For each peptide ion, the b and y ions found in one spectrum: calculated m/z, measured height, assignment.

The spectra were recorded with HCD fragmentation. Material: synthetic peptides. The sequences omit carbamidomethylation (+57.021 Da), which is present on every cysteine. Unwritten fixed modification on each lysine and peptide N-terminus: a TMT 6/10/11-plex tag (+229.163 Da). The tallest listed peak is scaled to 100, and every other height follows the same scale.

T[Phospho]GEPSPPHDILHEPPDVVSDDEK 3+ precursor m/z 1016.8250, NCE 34
376.276|59.0 y1
411.184|17.0 b1
468.206|4.0 b2
505.318|48.0 y2
556.752|7.0 b8^2
597.248|36.0 b3
614.266|66.0 b9^2
616.814|7.0 y9^2
620.345|28.0 y3
665.340|100.0 y10^2
670.808|29.0 b10^2
727.350|21.0 b11^2
735.372|10.0 y4
781.333|11.0 b5
795.879|8.0 b12^2
822.404|34.0 y5
860.401|24.0 b13^2
921.473|22.0 y6
1020.541|21.0 y7
1134.571|11.0 y18^2
1135.568|16.0 y8
1226.613|7.0 y20^2
1232.621|17.0 y9
1329.674|99.0 y10
1458.716|9.0 y11

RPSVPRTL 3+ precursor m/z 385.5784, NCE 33
132.102|11.0 y1
193.639|27.0 b1^2
233.150|9.0 y2
243.655|13.0 y4^2
285.682|7.0 b3^2
293.190|1.0 y5^2
335.216|26.0 b4^2
383.742|5.0 b5^2
389.251|3.0 y3
486.303|100.0 y4
570.356|2.0 b3
585.372|11.0 y5
669.424|2.0 b4
672.404|21.0 y6
769.457|11.0 y7

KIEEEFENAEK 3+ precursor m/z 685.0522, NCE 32
294.218|13.0 b1^2
345.703|1.0 y4^2
350.760|11.0 b2^2
376.276|47.0 y1
415.281|39.0 b3^2
479.802|40.0 b4^2
483.758|1.0 y6^2
505.318|46.0 y2
544.324|100.0 b5^2
576.355|40.0 y3
587.428|7.0 b1
617.858|57.0 b6^2
682.379|90.0 b7^2
690.398|52.0 y4
700.512|3.0 b2
739.401|55.0 b8^2
774.919|28.0 b9^2
819.441|26.0 y5
829.555|4.0 b3
839.440|17.0 b10^2
958.597|5.0 b4
966.509|17.0 y6
1087.640|8.0 b5
1095.552|7.0 y7
1224.595|7.0 y8
1234.708|4.0 b6
1353.637|3.0 y9
1363.751|4.0 b7
1466.721|3.0 y10
1477.794|2.0 b8
1548.831|1.0 b9
1677.874|1.0 b10

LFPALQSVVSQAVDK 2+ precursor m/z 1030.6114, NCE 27
343.254|41.0 b1
376.276|91.0 y1
490.323|100.0 b2
491.303|27.0 y2
590.371|11.0 y3
658.413|11.0 b4
661.408|14.0 y4
771.497|22.0 b5
785.954|19.0 y13^2
789.467|7.0 y5
859.488|29.0 y14^2
876.499|25.0 y6
899.555|15.0 b6
975.567|23.0 y7
986.587|7.0 b7
1074.636|9.0 y8
1085.656|14.0 b8
1161.668|15.0 y9
1184.724|17.0 b9
1271.756|3.0 b10
1289.726|11.0 y10
1399.815|3.0 b11
1402.810|4.0 y11
1569.920|3.0 b13
1570.900|29.0 y13
1684.947|13.0 b14
1717.969|6.0 y14

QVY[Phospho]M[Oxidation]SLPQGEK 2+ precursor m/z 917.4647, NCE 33
358.229|41.0 b1
376.276|40.0 y1
457.297|23.0 b2
505.318|10.0 y2
562.340|23.0 y3
690.398|3.0 y4
700.327|13.0 b3
787.451|100.0 y5
847.362|5.0 b4
900.535|13.0 y6
934.394|5.0 b5
987.567|10.0 y7
1047.478|18.0 b6
1272.590|4.0 b8
1377.632|4.0 y9
1458.654|3.0 b10
1476.701|4.0 y10

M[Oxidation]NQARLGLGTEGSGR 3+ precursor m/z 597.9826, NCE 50
175.119|86.2 y1
232.140|20.7 y2
319.172|10.3 y3
376.194|100.0 y4
377.206|17.2 b1
491.249|6.9 b2
505.237|21.8 y5
551.802|2.3 y11^2
587.320|4.6 y12^2
606.284|16.1 y6
619.307|8.0 b3
663.306|59.8 y7
690.344|2.3 b4
708.371|9.2 y14^2
708.877|4.6 b11^2
776.390|19.5 y8
833.411|65.5 y9
946.495|40.2 y10
1016.551|1.1 b7